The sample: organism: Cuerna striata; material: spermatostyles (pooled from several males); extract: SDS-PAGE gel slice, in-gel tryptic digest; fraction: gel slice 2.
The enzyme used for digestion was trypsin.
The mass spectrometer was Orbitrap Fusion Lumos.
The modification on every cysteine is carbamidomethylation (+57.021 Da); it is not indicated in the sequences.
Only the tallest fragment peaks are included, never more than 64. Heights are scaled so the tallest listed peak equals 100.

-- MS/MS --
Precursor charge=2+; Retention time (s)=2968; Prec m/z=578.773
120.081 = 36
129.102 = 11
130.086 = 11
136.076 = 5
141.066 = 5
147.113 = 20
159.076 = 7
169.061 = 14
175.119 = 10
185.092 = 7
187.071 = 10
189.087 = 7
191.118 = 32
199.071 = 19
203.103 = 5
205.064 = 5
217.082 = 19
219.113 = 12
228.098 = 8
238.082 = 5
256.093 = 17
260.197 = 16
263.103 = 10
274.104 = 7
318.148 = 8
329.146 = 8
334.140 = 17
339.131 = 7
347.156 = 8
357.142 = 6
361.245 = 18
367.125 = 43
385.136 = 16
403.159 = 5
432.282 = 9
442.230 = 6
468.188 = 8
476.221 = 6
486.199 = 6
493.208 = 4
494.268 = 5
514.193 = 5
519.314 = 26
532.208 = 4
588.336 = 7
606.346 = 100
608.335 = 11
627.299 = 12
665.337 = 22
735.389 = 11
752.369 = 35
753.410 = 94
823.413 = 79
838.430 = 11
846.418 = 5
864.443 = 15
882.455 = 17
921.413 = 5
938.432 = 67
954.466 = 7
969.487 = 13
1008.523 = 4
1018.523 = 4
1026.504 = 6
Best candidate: AFDASGNGYVR
Confidence: 0.99
Mods: none
Formula: C50H73N15O17
Matched intensity: 31%
Backbone bonds with an ion: 6 of 10
Protein match: Fatty acid synthase (g.38084, A0A1B6FRX1)
Location: 60-70
Explained peaks: [(120.081, "imm. F"), (136.076, "imm. Y"), (175.119, "y1+"), (191.118, "a2+"), (219.113, "b2+"), (334.140, "b3+"), (494.268, "y4+"), (665.337, "y6+"), (752.369, "y7+"), (823.413, "y8+"), (921.413, "y9-NH3+"), (938.432, "y9+")]
Likely co-fragmented peptide: EGSEFSSATLK, charge 2, m/z 578.28; its peaks: y1+ 147.113, b2+ 187.071, y2+ 260.197, b3+ 274.104, y3+ 361.245, y4+ 432.282, y5+ 519.314, y6+ 606.346, y7+ 753.410, y8+ 882.455, y9+ 969.487, y10+ 1026.504